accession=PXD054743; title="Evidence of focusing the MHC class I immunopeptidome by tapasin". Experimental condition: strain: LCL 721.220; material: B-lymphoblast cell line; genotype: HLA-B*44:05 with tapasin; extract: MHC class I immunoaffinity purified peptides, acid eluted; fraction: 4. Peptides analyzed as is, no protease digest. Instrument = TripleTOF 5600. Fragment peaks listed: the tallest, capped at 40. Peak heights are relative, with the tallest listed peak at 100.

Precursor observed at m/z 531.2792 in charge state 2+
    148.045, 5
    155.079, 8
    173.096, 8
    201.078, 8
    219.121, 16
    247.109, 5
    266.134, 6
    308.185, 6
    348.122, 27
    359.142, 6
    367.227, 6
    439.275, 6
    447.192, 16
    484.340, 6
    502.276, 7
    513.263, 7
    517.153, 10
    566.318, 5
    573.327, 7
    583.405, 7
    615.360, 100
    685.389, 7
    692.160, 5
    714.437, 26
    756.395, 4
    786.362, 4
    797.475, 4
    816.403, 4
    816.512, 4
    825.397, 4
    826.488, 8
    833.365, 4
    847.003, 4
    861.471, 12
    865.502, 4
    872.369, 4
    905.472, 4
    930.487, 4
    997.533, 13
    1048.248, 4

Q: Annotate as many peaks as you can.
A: 615.360 = y5; 348.122 = b3; 714.437 = y6; 447.192 = b4; 861.471 = y7; 308.185 = y5^2; 247.109 = int. M[+15.9949]V; 797.475 = y7-64; 756.395 = b7

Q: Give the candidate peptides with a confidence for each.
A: AEM[+15.9949]VPVLRM
Confidence: 0.99
Could also be: none close

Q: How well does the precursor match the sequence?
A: Error +2.8 ppm vs. calculated m/z 531.2777.